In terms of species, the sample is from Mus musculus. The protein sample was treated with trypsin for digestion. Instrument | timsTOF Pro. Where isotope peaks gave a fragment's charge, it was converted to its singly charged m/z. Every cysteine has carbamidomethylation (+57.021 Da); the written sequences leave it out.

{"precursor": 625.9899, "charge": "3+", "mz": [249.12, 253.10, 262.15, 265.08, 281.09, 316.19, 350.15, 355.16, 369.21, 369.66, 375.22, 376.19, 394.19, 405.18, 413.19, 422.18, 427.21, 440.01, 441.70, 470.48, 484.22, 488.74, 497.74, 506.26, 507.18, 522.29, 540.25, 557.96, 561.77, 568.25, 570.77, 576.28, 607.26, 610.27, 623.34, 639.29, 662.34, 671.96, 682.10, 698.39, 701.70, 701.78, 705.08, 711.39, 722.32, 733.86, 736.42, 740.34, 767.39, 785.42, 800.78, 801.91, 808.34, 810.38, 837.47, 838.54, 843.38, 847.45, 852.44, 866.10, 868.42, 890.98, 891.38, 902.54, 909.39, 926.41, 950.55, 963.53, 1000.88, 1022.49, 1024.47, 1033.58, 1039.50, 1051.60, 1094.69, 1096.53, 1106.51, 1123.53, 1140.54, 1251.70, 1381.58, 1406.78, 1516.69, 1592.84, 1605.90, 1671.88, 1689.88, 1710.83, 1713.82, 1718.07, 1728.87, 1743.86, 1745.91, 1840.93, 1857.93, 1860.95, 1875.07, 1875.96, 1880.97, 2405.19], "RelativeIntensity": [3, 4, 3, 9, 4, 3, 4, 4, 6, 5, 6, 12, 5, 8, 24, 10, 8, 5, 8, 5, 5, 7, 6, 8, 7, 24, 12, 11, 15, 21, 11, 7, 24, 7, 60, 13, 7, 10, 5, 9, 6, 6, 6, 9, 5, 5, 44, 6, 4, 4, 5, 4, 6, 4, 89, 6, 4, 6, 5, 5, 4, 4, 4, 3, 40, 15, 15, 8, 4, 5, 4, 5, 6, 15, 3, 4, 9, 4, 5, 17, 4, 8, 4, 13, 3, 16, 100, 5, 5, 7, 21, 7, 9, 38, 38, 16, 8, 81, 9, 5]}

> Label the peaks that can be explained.
y3 +IDK (375.22) | y4 +F (522.29) | y5 +T (623.34) | y6 +L (736.42) | y7 +T (837.47) | y8 +I (950.55) | y9 +T (1051.60) | y12 +HFA (1406.78) | y14 +EG (1592.84) | y15 +P (1689.88) | b3 +WPE (413.19) | b5 +GH (607.26) | b8 +FAT (926.41) | b9 +I (1039.50) | b10 +T (1140.54) | b10^2 (570.77) | y9-H2O (1033.58) | y11-H2O (1251.70) | y15-H2O (1671.88) | b10-H2O^2 (561.77) | p (1875.96) | TF internal (249.12) | TIT internal (316.19) | FID internal (376.19) | PEGHF internal (568.25)

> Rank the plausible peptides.
WPEGHFATITLTFIDK
Confidence: 0.99

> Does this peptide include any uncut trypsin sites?
It has none.

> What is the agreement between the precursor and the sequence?
Theoretical m/z = 625.9928, thus error = -4.7 ppm.

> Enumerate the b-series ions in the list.
b3, b5, b8, b9 and b10.